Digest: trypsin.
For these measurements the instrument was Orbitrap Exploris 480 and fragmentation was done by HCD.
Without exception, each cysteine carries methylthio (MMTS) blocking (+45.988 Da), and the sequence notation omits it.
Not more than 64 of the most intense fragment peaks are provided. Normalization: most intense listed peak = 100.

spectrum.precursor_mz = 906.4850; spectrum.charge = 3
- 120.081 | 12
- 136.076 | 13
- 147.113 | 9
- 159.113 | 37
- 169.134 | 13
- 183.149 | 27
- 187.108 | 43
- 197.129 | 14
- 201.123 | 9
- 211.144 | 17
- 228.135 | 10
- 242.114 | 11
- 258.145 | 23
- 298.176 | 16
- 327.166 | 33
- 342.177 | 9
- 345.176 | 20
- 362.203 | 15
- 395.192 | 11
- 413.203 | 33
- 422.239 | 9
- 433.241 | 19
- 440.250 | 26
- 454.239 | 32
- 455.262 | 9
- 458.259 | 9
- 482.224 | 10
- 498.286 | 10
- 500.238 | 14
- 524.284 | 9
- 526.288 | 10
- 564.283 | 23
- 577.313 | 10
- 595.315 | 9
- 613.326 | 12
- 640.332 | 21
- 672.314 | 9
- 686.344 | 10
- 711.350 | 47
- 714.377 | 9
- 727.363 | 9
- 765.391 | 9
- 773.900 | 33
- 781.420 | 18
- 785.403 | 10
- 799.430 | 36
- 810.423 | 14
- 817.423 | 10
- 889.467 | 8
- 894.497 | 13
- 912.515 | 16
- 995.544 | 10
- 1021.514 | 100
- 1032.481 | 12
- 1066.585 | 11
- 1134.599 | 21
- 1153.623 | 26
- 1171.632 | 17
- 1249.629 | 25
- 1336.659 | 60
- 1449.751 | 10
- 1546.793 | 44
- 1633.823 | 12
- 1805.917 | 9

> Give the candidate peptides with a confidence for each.
SVASIGGNIITASPISDLNPVFMASGAK, probability 99%

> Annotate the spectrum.
120.081 F immonium, 147.113 y1, 159.113 a2, 169.134 internal PV-28, 183.149 internal PI-28, 187.108 b2, 197.129 internal PV, 201.123 y2-17, 211.144 internal PI, 228.135 internal NI, 258.145 b3, 298.176 internal SPI, 327.166 b4-18, 342.177 internal IGGN, 345.176 b4, 362.203 y4, 413.203 internal PISD, 433.241 y5, 440.250 b5-18, 454.239 y9^2+, 458.259 b5, 526.288 internal PISDL, 564.283 y6, 640.332 internal PISDLN, 686.344 b8, 711.350 y7, 765.391 y15-17^2+, 773.900 y15^2+, 781.420 b9-18, 799.430 b9, 810.423 y8, 817.423 y16^2+, 889.467 y9-18, 894.497 b10-18, 912.515 b10, 995.544 b11-18, 1021.514 y10, 1066.585 b12-18, 1134.599 y11, 1153.623 b13-18, 1171.632 b13, 1249.629 y12, 1336.659 y13, 1449.751 y14, 1546.793 y15, 1633.823 y16, 1805.917 y18

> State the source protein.
Xanthine dehydrogenase/oxidase (Xdh, P22985), residues 343 to 370.

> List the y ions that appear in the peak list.
y1, y4, y5, y6, y7, y8, y9, y10, y11, y12, y13, y14, y15, y16 and y18.

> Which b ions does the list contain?
b2, b3, b4, b5, b8, b9, b10 and b13.